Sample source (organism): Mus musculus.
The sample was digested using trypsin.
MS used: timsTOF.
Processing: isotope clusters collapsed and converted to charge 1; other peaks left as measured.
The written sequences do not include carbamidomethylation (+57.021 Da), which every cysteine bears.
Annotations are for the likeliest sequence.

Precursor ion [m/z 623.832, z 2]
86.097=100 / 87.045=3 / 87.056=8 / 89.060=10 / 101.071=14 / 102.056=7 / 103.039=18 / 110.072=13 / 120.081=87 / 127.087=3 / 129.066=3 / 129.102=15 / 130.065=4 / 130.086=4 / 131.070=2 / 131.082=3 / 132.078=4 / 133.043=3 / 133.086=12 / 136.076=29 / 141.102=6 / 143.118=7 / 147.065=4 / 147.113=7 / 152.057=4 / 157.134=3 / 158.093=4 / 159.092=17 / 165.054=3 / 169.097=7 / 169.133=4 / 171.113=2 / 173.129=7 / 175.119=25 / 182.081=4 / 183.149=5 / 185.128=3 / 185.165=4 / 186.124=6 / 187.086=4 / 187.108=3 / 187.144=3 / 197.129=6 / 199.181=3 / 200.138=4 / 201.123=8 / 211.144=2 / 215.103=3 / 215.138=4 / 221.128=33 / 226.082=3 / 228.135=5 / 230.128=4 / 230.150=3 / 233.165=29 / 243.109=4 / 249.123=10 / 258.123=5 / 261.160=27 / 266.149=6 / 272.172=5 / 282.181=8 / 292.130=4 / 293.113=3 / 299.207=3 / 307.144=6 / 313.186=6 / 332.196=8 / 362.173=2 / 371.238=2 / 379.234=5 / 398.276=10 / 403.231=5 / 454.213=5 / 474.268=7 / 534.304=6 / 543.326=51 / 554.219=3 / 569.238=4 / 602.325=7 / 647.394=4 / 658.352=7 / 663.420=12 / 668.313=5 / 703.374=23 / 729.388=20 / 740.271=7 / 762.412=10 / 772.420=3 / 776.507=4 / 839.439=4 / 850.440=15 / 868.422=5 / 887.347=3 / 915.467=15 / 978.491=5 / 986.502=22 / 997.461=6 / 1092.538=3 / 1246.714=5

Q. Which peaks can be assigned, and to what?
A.
ion	m/z
y1+	175.119
y5+	543.326
y6+	658.352
y7+	729.388
y8+	915.467
y9+	986.502
b2+	261.160
b3+	332.196
y1-NH3+	158.093
a2+	233.165
GI-CO internal	143.118
GI internal	171.113
AW-CO internal	230.128
AW internal	258.123
imm L/I	86.097
imm F	120.081
imm W	159.092

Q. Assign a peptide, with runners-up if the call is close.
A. LFAWADPTGIR (99%)